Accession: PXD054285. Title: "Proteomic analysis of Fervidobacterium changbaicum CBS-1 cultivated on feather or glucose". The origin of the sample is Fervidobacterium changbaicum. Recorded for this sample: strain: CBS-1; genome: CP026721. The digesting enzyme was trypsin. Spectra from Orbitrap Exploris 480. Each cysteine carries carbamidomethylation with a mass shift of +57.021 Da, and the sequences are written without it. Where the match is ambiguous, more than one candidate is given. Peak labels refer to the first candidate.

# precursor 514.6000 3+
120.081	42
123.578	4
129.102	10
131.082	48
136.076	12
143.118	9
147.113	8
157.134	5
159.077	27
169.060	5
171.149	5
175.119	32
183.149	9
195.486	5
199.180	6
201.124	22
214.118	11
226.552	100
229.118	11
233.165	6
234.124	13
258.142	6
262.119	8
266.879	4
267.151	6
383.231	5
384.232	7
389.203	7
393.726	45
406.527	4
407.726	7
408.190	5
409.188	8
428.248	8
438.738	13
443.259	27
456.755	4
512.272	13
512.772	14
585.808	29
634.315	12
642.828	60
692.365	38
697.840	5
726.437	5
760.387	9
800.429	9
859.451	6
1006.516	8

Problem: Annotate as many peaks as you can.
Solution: Imm-F = 120.081, a2 = 131.082, b2 = 159.077, y1 = 175.119, internal-VN = 214.118, internal-NF-CO = 234.124, b3 = 258.142, internal-NF = 262.119, y6^2 = 389.203, internal-NFF = 409.188, y7^2 = 438.738, y8^2 = 512.272, y8^2 isotope = 512.772, y9^2 = 585.808, y10-NH3^2 = 634.315, y10^2 = 642.828, y11^2 = 692.365, y8-NH3 = 1006.516

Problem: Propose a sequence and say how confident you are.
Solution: SAVNFFVSFRPDR
Assignment confidence: very high

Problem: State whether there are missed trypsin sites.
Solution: No missed cleavages.